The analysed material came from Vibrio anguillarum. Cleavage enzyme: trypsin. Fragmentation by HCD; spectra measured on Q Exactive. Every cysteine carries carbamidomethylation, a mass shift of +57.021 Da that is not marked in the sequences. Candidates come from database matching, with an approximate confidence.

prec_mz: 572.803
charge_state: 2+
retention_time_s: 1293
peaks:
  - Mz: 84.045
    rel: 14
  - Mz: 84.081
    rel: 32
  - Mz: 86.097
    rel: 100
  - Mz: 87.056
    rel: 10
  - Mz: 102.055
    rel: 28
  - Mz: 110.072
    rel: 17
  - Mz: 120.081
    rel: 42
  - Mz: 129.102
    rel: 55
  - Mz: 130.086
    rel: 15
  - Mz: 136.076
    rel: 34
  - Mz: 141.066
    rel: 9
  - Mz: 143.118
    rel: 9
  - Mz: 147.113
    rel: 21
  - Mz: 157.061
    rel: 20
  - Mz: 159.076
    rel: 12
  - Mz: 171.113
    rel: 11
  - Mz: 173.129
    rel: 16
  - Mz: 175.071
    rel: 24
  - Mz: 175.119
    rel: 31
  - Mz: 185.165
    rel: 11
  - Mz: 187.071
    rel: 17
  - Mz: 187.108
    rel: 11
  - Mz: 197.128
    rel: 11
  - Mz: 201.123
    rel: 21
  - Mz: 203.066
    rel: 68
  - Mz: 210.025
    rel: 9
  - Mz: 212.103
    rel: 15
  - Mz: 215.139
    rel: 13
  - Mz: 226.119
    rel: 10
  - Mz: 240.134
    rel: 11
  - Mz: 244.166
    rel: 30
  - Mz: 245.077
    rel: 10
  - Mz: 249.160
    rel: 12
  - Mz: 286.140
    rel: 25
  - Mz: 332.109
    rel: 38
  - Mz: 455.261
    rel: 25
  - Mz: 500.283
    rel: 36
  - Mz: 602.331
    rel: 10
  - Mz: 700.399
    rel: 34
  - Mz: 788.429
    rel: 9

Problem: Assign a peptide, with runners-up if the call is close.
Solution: ADVASVFPNPK, confident

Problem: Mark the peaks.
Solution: 147.113 y1, 244.166 y2, 455.261 y4, 602.331 y5, 788.429 y7, 187.071 b2, 286.140 b3, 129.102 y1-H2O, 130.086 y1-NH3, 159.076 a2, 84.081 imm(K-NH3), 87.056 imm(N), 120.081 imm(F)

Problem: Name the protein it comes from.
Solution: Sulfate ABC transporter substrate-binding protein (EAY46_10370, A0ABR9Z4V3), residues 140 to 150 (other genes whose proteins hold it: 4).